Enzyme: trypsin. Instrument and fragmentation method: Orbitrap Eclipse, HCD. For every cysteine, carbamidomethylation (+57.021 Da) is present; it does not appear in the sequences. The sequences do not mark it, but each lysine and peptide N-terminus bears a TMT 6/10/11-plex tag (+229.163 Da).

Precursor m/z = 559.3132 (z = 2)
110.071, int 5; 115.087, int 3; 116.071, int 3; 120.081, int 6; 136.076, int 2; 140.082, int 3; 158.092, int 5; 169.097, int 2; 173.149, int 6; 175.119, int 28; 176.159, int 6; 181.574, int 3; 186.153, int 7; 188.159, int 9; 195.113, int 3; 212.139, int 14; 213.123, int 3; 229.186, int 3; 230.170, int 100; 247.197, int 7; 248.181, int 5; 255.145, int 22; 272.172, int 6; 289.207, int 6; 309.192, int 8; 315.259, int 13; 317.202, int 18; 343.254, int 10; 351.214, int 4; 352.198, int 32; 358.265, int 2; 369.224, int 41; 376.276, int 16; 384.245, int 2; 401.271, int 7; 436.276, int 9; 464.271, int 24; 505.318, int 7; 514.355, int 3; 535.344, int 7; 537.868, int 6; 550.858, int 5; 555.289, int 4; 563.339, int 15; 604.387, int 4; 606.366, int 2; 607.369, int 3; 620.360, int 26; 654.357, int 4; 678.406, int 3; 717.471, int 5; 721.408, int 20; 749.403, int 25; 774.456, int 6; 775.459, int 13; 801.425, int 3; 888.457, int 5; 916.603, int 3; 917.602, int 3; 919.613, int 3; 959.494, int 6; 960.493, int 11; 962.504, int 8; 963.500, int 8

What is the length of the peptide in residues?
8 residues long.

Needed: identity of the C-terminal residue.
Arginine [R].

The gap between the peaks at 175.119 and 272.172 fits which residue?
Measured gap 97.053 versus residue mass 97.053: a match to proline (P).

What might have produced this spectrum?
SFVGEPPR (prob. 0.99)

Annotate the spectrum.
Imm-F: 120.081
y1-NH3: 158.092
y1: 175.119
int(PP): 195.113
tag ion: 230.170
y2-NH3: 255.145
y2: 272.172
a1: 289.207
b1: 317.202
y3-H2O: 351.214
y3-NH3: 352.198
y3: 369.224
a2: 436.276
b2: 464.271
a3: 535.344
y5: 555.289
b3: 563.339
b4: 620.360
y6: 654.357
a5: 721.408
b5: 749.403
y7: 801.425